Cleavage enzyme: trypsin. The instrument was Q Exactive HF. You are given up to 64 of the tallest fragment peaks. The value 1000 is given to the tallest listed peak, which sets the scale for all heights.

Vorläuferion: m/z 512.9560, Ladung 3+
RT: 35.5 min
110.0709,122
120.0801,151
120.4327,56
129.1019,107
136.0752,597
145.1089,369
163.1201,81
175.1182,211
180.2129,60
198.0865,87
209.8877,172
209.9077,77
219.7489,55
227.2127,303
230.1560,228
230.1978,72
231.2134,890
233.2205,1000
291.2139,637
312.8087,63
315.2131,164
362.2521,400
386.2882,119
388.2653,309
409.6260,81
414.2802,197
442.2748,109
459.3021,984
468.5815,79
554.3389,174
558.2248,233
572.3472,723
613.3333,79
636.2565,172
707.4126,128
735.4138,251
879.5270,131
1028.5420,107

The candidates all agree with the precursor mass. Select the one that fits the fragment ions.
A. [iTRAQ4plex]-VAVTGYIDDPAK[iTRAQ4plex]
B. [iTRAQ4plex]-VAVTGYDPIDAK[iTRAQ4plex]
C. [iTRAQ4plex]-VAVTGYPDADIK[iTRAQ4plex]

Option: A; peptide: [iTRAQ4plex]-VAVTGYIDDPAK[iTRAQ4plex]. How many b and y ions does each candidate match? 8 for A, 6 for B and 5 for C.

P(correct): 0.99
Matched peaks:
| m/z | ion |
|---|---|
| 136.0752 | imm. Y |
| 145.1089 | cleaved tag |
| 230.1560 | y3++ |
| 291.2139 | y1 |
| 315.2131 | b2 |
| 362.2521 | y2 |
| 386.2882 | a3 |
| 414.2802 | b3 |
| 442.2748 | y3-NH3 |
| 459.3021 | y3 |
| 554.3389 | b5-H2O |
| 572.3472 | b5 |
| 707.4126 | a6 |
| 735.4138 | b6 |